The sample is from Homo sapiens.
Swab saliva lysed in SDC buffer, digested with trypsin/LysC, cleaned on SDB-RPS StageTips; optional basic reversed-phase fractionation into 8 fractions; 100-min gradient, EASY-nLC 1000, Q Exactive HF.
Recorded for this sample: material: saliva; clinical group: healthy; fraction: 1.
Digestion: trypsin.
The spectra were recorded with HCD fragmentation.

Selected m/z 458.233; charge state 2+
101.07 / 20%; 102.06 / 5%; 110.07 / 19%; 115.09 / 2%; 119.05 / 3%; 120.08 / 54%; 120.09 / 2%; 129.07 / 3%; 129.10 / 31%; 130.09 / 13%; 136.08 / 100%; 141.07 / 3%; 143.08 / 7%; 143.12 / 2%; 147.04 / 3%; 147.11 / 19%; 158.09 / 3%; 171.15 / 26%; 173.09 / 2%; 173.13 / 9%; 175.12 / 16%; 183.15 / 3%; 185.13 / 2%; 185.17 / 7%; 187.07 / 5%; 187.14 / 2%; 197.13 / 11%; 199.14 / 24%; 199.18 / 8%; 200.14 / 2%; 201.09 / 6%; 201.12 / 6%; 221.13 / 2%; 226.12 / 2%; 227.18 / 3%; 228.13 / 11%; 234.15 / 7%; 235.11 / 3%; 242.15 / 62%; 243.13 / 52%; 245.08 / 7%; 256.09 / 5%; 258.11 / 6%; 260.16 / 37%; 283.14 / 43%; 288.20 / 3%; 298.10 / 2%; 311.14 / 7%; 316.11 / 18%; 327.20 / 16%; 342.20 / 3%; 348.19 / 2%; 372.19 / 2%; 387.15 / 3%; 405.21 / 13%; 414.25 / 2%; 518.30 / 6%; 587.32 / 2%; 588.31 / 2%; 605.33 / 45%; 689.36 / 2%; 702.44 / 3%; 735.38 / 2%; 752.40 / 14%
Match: YFSLGNSK
Assignment confidence: very high, 99%
Calculated mass: 914.4498 Da; Backbone bonds with an ion: 7 of 7; From protein: SH2 domain-containing adapter protein B (SHB, Q15464); Location: 8-15; Species: Homo sapiens; Residues the ladder does not order: none
Fragment annotation:
101.07 / 20% = ?; 102.06 / 5% = ?; 110.07 / 19% = ?; 115.09 / 2% = ?; 119.05 / 3% = ?; 120.08 / 54% = imm(F); 120.09 / 2% = ?; 129.07 / 3% = ?; 129.10 / 31% = y1-18; 130.09 / 13% = y1-17; 136.08 / 100% = imm(Y); 141.07 / 3% = ?; 143.08 / 7% = ?; 143.12 / 2% = ?; 147.04 / 3% = ?; 147.11 / 19% = y1; 158.09 / 3% = ?; 171.15 / 26% = ?; 173.09 / 2% = ?; 173.13 / 9% = internal-SL-28; 175.12 / 16% = ?; 183.15 / 3% = ?; 185.13 / 2% = ?; 185.17 / 7% = ?; 187.07 / 5% = ?; 187.14 / 2% = ?; 197.13 / 11% = ?; 199.14 / 24% = ?; 199.18 / 8% = ?; 200.14 / 2% = ?; 201.09 / 6% = ?; 201.12 / 6% = internal-SL; 221.13 / 2% = ?; 226.12 / 2% = ?; 227.18 / 3% = ?; 228.13 / 11% = ?; 234.15 / 7% = y2; 235.11 / 3% = internal-FS; 242.15 / 62% = ?; 243.13 / 52% = ?; 245.08 / 7% = ?; 256.09 / 5% = ?; 258.11 / 6% = ?; 260.16 / 37% = ?; 283.14 / 43% = a2; 288.20 / 3% = ?; 298.10 / 2% = ?; 311.14 / 7% = b2; 316.11 / 18% = ?; 327.20 / 16% = ?; 342.20 / 3% = ?; 348.19 / 2% = y3; 372.19 / 2% = internal-SLGN; 387.15 / 3% = ?; 405.21 / 13% = y4; 414.25 / 2% = ?; 518.30 / 6% = y5; 587.32 / 2% = y6-18; 588.31 / 2% = ?; 605.33 / 45% = y6; 689.36 / 2% = ?; 702.44 / 3% = ?; 735.38 / 2% = ?; 752.40 / 14% = y7